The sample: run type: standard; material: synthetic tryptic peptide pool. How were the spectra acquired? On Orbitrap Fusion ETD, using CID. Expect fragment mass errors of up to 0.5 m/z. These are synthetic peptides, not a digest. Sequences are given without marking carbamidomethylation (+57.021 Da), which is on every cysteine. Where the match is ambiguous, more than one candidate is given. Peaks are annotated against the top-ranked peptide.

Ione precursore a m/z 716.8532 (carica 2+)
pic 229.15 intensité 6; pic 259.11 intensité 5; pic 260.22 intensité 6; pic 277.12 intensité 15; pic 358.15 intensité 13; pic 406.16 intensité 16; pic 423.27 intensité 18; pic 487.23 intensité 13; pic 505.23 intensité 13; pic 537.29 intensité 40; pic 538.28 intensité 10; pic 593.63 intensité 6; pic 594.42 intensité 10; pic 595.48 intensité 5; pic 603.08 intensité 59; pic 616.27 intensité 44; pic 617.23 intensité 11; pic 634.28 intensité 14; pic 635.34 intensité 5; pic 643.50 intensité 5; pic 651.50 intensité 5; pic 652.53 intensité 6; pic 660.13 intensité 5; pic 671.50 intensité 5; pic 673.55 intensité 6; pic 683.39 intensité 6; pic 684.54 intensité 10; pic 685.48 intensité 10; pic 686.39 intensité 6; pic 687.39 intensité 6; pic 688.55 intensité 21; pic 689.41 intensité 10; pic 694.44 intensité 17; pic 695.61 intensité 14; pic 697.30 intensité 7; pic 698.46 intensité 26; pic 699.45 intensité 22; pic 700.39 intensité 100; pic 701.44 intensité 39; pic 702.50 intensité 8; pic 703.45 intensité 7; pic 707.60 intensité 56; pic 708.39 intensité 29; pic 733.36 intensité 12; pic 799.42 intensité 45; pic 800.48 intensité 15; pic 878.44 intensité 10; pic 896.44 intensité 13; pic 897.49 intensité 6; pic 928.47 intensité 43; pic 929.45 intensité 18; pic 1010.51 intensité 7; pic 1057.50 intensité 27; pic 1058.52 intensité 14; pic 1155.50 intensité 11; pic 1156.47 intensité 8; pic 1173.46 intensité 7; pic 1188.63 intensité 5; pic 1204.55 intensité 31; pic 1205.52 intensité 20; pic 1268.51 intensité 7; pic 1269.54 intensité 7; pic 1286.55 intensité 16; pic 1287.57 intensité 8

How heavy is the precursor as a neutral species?
Applying (m/z − 1.00728) × 2 yields 1431.692 Da.

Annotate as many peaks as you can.
229.15 = b2+, 260.22 = y2+, 358.15 = b3-H2O+, 406.16 = y3-NH3+, 423.27 = y3+, 487.23 = b4-H2O+, 505.23 = b4+, 537.29 = y4+, 538.28 = y4+ iso1, 603.08 = y9++, 616.27 = b5-H2O+, 617.23 = b5-H2O+ iso1, 634.28 = b5+, 635.34 = b5+ iso1, 643.50 = y10-H2O++, 652.53 = y10++, 683.39 = y5-NH3+, 700.39 = y5+, 701.44 = y5+ iso1, 707.60 = p-H2O++, 733.36 = b6+, 799.42 = y6+, 800.48 = y6+ iso1, 878.44 = b7-H2O+, 896.44 = b7+, 897.49 = b7+ iso1, 928.47 = y7+, 929.45 = y7+ iso1, 1010.51 = b8+, 1057.50 = y8+, 1058.52 = y8+ iso1, 1155.50 = b9-H2O+, 1173.46 = b9+, 1204.55 = y9+, 1205.52 = y9+ iso1, 1268.51 = b10-H2O+, 1286.55 = b10+, 1287.57 = b10+ iso1

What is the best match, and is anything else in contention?
* EVFEEVYNYLK 99%

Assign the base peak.
mz=700.39; ion=y5+; description=the last 5 residues (YNYLK), charge 1+